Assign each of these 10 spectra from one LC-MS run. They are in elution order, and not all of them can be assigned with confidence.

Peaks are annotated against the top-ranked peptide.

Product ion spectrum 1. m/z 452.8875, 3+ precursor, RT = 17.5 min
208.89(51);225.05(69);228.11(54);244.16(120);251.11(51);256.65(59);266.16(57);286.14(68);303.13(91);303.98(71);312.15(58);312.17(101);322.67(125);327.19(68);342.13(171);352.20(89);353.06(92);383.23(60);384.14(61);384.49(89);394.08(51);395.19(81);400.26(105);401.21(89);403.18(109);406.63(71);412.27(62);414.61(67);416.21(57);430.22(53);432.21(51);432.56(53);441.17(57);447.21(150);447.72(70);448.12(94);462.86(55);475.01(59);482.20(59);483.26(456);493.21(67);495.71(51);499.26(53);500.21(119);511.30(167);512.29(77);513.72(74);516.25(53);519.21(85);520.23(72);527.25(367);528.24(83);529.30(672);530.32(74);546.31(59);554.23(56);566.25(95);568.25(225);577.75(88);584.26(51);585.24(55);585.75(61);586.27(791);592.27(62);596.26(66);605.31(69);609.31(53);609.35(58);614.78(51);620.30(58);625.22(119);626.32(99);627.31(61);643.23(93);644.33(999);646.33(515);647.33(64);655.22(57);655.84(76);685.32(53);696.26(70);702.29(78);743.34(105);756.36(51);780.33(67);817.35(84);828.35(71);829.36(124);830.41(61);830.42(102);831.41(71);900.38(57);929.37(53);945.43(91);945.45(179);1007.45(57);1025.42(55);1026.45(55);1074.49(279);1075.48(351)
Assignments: 244.16 y_2+, 322.67 y_5++, 395.19 b_3-NH3+, 400.26 y_3+, 447.21 p-NH3+++, 511.30 y_4-H2O+, 512.29 y_4-NH3+, 527.25 b_4+, 529.30 y_4+, 577.75 y_9-NH3++, 586.27 y_9++, 626.32 y_5-H2O+, 627.31 y_5-NH3+, 643.23 PEDWD internal, 644.33 y_5+, 828.35 b_6+, 830.41 y_6+, 945.45 y_7+, 1074.49 y_8+, 1075.48 y_8+ isotope
Proposed peptide: (+57.02)-KPEDWDERPK (confidence 70%) or K(+57.02)PEDWDERPK (confidence 5%)
These differ only in where the modification sits.

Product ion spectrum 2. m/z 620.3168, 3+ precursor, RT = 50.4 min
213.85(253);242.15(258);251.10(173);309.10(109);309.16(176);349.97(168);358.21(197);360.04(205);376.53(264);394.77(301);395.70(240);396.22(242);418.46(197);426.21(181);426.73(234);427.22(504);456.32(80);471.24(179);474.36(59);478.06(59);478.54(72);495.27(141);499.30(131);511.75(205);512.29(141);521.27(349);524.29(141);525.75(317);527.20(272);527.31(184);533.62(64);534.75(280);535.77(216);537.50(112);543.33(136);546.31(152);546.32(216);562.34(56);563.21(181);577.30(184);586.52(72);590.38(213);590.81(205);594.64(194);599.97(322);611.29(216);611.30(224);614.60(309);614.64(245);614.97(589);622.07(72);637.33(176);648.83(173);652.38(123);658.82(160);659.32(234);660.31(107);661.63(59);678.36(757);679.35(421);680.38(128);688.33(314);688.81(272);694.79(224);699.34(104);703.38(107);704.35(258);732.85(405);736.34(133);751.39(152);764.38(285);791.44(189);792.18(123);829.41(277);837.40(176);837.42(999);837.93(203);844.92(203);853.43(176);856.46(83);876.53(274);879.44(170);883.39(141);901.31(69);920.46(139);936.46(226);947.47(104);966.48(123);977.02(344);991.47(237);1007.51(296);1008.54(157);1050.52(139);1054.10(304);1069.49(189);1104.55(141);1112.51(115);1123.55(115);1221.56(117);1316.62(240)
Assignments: 358.21 PLF internal, 396.22 y_6++, 426.73 b_7++, 495.27 PLFH internal, 525.75 b_9-H2O++, 534.75 b_9++, 543.33 b_4+, 546.31 y_4-NH3+, 614.64 p-NH3+++, 648.83 b_11++, 658.82 y_11++, 659.32 y_11++ isotope, 678.36 y_5+, 680.38 b_5+, 791.44 y_6+, 837.42 y_14++, 1007.51 y_8+, 1050.52 b_9-H2O+, 1104.55 y_9-H2O+, 1316.62 y_11+
Proposed peptide: (+57.02)-KPLFHGDSEIDQLFR (confidence 85%) or K(+57.02)PLFHGDSEIDQLFR (confidence 5%)
These differ only in where the modification sits.
Elemental formula: C84H127N23O25
Monoisotopic mass: 1857.9373 Da
Precursor error: -4.7 ppm
Species: Homo sapiens

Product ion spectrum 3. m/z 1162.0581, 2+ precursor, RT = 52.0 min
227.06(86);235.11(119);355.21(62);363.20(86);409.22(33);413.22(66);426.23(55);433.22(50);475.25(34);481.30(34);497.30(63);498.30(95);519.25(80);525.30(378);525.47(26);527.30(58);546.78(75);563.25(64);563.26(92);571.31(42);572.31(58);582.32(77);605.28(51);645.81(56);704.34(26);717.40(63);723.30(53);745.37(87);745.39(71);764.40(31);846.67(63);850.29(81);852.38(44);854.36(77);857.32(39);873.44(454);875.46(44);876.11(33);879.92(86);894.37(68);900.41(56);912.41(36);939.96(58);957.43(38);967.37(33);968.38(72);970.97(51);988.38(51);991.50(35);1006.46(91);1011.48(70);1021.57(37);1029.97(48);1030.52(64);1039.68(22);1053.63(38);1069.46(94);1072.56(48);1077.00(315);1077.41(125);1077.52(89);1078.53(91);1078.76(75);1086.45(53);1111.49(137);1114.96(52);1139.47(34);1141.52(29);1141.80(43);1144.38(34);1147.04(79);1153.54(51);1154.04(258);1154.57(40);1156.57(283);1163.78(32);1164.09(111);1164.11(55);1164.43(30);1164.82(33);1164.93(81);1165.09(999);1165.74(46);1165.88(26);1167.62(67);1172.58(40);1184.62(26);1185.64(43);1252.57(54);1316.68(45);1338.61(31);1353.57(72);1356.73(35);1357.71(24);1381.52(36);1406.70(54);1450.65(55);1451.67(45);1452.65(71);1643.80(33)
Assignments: 426.23 b_4+, 525.30 b_5+, 563.26 y_4+, 582.32 b_6+, 717.40 a_7+, 745.39 b_7+, 852.38 y_7+, 873.44 b_8+, 1077.00 y_20++, 1139.47 y_10+, 1153.54 p-NH3++, 1167.62 b_11-NH3+, 1184.62 b_11+, 1252.57 y_11+, 1356.73 b_13+, 1450.65 y_13+
Proposed peptide: (+57.02)-IPSAVGYQPTLATDMGTMQER (confidence 90%)
Elemental formula: C98H159N27O34S2
Monoisotopic mass: 2322.0984 Da
Precursor error: +1.4 ppm
Species: Homo sapiens

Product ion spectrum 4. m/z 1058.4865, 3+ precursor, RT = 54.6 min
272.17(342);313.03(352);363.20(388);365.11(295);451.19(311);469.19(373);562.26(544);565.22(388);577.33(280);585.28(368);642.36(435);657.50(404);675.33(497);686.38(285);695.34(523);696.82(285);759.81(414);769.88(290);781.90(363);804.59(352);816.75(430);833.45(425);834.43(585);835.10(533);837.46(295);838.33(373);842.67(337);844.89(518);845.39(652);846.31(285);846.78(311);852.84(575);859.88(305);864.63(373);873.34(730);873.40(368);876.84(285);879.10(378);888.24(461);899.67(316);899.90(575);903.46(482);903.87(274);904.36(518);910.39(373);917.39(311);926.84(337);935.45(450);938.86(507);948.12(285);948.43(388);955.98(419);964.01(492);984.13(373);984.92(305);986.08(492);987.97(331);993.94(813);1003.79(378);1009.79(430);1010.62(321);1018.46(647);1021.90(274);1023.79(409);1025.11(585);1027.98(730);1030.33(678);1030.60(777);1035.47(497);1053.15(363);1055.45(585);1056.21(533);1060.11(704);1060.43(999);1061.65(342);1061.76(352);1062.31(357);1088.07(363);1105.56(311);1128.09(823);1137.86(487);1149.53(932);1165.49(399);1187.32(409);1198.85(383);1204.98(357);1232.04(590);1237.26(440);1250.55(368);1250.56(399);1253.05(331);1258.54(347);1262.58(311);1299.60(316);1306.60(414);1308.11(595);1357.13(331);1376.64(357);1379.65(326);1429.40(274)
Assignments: no assignments
Proposed peptide: no peptide assigned

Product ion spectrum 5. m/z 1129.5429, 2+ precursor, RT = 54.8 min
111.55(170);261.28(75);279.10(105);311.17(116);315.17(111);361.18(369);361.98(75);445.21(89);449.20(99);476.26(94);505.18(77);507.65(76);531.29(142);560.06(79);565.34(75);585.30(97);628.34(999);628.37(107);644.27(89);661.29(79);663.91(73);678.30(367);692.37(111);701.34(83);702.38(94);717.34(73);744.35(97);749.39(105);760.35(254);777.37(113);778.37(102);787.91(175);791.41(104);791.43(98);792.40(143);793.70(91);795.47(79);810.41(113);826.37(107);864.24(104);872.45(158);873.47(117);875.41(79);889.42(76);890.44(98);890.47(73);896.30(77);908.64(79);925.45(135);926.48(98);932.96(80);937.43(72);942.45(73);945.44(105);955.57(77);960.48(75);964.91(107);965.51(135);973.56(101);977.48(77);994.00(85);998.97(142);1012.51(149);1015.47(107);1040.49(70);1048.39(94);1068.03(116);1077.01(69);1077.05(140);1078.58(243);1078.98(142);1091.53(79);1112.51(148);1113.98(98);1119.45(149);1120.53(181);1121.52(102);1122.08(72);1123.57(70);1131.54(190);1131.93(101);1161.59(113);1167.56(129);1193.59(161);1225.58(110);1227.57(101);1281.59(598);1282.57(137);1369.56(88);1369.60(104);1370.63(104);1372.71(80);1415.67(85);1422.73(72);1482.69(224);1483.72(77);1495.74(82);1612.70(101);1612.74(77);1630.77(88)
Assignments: 315.17 NTV internal, 361.18 y_3+, 445.21 b_4-H2O+, 531.29 y_5+, 628.34 y_6+, 661.29 b_6-NH3+, 678.30 b_6+, 760.35 b_7-NH3+, 777.37 b_7+, 791.41 y_7+, 872.45 b_8-H2O+, 889.42 y_17-H2O++, 890.47 b_8+, 925.45 y_18-NH3++, 960.48 b_9-NH3+, 977.48 b_9+, 1015.47 y_19++, 1091.53 b_11+, 1120.53 p-H2O++, 1167.56 y_10+, 1281.59 y_12+, 1612.74 b_15-H2O+
Proposed peptide: DLYANTVLSGGSTM(+57.02)YPGIADR (confidence 40%)

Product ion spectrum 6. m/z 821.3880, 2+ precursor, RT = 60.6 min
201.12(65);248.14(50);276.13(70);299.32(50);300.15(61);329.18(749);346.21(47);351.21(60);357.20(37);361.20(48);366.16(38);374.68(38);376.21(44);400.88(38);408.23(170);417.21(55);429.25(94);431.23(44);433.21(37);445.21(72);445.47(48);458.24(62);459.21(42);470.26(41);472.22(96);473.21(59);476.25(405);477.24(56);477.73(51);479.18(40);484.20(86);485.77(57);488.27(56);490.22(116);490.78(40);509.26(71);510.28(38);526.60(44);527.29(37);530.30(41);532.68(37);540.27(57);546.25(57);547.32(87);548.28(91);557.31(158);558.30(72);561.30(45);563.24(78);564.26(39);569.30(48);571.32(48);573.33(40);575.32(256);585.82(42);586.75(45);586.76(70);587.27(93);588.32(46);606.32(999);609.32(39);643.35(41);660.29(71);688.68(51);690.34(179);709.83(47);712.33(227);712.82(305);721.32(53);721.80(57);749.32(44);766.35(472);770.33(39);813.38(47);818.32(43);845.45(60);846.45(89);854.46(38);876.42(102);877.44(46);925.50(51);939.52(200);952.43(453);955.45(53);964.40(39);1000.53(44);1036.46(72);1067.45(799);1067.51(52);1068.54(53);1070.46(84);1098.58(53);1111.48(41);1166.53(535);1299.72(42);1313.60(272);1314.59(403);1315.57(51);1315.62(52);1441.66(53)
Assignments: no assignments
Proposed peptide: unknown

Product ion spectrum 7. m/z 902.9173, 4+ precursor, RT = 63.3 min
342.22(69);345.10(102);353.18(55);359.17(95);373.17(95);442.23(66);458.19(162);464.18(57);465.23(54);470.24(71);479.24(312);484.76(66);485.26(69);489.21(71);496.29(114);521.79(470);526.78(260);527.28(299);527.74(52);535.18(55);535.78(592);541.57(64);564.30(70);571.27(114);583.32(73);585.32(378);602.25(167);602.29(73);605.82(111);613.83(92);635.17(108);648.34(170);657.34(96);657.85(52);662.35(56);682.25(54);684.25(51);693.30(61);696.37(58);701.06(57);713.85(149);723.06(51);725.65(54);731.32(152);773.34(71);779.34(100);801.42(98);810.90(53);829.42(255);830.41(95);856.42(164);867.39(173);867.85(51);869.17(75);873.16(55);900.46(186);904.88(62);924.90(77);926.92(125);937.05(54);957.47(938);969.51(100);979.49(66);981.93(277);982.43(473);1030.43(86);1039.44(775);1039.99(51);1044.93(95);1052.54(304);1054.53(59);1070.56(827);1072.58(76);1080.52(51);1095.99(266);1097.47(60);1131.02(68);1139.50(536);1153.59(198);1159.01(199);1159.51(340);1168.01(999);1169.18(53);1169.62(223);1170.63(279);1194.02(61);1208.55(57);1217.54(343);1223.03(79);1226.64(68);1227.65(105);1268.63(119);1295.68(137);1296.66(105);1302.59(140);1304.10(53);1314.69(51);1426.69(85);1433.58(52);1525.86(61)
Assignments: no assignments
Proposed peptide: no confident match

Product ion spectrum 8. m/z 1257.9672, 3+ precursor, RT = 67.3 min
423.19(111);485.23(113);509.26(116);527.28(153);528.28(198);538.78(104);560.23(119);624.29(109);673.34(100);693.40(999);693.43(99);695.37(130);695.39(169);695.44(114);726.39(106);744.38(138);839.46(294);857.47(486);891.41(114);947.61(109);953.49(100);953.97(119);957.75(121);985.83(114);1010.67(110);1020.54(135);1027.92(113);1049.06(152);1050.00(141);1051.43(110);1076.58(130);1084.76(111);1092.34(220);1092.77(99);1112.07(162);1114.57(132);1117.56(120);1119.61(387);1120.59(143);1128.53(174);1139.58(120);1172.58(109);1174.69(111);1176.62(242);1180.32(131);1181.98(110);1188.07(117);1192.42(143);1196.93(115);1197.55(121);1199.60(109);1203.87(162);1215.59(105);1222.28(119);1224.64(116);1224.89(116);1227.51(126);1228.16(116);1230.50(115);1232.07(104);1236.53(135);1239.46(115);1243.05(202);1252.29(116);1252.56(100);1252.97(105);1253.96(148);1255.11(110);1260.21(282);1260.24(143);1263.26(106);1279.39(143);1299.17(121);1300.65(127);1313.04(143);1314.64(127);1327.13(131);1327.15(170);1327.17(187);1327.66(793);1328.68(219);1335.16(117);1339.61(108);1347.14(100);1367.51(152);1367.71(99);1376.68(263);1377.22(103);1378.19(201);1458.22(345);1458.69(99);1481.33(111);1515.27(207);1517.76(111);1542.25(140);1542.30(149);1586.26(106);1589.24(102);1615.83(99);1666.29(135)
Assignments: 527.28 b_6-H2O+, 673.34 b_7+, 744.38 b_8+, 839.46 b_9-H2O+, 857.47 b_9+, 1020.54 b_10+, 1119.61 b_11+, 1252.29 p-NH3+++, 1327.15 y_25++, 1376.68 y_26++, 1458.22 y_27++
Proposed peptide: GSITSVQAIYVPADDLTDPAPATTFAH(+57.02)LDATTVLSR (confidence 20%) or GSITSVQAIYVPADDLTDPAPATTFAHLD(+57.02)ATTVLSR (confidence 5%)
These differ only in where the modification sits.

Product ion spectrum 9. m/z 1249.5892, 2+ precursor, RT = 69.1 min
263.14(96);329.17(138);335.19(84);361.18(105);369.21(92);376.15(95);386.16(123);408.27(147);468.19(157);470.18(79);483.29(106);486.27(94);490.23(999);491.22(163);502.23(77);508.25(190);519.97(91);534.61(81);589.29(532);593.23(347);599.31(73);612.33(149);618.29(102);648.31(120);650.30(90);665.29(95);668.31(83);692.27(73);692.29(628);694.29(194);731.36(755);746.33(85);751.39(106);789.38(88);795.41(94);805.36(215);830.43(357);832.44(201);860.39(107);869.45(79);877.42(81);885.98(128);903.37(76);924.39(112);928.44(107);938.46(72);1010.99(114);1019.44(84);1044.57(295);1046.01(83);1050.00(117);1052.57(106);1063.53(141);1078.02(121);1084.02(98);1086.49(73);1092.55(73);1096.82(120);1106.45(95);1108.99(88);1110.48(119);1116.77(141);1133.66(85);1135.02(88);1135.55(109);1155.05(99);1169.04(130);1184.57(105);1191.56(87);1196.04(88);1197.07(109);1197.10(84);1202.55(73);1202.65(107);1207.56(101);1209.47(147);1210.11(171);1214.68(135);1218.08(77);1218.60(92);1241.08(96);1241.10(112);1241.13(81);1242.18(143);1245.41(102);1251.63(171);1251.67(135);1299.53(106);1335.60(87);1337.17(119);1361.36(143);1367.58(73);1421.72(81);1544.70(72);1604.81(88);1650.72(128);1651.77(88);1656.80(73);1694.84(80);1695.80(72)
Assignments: 361.18 y_3+, 376.15 EM(+15.99)V internal, 490.23 y_4+, 589.29 y_5+, 593.23 b_5+, 692.29 b_6+, 731.36 y_7+, 805.36 b_7+, 830.43 y_8+, 1044.57 y_10+, 1106.45 b_10+, 1135.02 y_21++, 1241.08 p-NH3++, 1367.58 b_12+, 1650.72 b_15-H2O+
Proposed peptide: (+57.02)-TASEM(+15.99)VLADDNFSTIVAAVEEGR (confidence 70%)

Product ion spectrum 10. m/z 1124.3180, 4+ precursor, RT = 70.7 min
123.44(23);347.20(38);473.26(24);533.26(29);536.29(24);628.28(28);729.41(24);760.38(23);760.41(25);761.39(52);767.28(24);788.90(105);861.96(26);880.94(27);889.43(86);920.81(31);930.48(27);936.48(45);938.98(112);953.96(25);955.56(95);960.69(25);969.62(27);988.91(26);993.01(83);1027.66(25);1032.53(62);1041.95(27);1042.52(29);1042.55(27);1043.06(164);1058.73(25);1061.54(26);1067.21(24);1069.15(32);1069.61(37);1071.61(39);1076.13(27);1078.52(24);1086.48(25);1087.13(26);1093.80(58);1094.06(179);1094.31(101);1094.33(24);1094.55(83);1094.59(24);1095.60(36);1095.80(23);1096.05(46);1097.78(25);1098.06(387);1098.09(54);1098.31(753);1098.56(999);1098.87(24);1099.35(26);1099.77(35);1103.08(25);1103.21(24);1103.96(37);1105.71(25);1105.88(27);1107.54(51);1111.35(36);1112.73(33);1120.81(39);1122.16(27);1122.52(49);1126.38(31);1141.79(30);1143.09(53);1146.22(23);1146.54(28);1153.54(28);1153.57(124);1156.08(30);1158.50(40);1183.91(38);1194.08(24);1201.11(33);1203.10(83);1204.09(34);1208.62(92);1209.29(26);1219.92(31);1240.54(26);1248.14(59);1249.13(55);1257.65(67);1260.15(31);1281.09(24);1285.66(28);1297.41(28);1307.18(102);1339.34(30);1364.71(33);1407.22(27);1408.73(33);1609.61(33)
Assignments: no assignments
Proposed peptide: none found

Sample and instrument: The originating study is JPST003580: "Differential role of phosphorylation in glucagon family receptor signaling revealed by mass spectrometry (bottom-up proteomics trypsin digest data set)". Origin (species): Homo sapiens. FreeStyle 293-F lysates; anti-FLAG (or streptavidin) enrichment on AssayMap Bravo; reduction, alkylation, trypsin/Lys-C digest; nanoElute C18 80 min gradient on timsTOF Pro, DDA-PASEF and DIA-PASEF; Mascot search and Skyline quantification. Recorded for this sample: strain: FreeStyle 293-F; material: cells; treatment: glucagon (1-29); dose: 1 µM; time: 10 min. The digesting enzyme was trypsin.